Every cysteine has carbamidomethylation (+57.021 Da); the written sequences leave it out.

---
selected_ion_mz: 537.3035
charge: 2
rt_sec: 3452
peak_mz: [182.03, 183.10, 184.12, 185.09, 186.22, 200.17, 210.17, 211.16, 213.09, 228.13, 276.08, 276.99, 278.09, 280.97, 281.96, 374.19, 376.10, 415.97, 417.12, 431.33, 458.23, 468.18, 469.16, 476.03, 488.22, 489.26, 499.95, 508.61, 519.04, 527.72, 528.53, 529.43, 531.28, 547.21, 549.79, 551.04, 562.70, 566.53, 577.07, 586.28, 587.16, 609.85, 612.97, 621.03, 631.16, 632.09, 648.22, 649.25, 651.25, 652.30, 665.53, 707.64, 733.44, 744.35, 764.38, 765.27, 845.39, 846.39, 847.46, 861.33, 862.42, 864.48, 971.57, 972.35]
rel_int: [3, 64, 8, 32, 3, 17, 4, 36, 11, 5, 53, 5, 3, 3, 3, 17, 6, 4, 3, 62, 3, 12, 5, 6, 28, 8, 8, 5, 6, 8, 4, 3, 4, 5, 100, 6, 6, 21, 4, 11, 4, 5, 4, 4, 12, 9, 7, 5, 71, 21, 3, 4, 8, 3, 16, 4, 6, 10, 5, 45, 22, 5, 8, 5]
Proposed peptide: LVPIYPDTR
Confidence: very strong
PTMs: none
Theoretical neutral mass: 1072.5917 Da
Error: +0.7 ppm
Backbone bonds with an ion: 5 of 8
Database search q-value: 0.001
Protein: Transcription termination factor Rho (rho, D6GTU2)
Observed mass: 1072.592 Da
Marked peaks: 185.09 a2 | 213.09 b2 | 276.08 y2 | 431.33 y7(2+) | 488.22 y4 | 489.26 y4 M+1 | 586.28 b5 | 587.16 b5 M+1 | 651.25 y5 | 652.30 y5 M+1 | 764.38 y6 | 765.27 y6 M+1 | 861.33 y7 | 862.42 y7 M+1

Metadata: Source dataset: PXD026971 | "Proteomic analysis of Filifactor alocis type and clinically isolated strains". The sample analysed here came from Filifactor alocis. Enzymatic digestion was performed using trypsin. Instrument: Orbitrap Fusion (fragmentation by HCD). Fragments were measured at unit resolution, so match them within 0.5 m/z.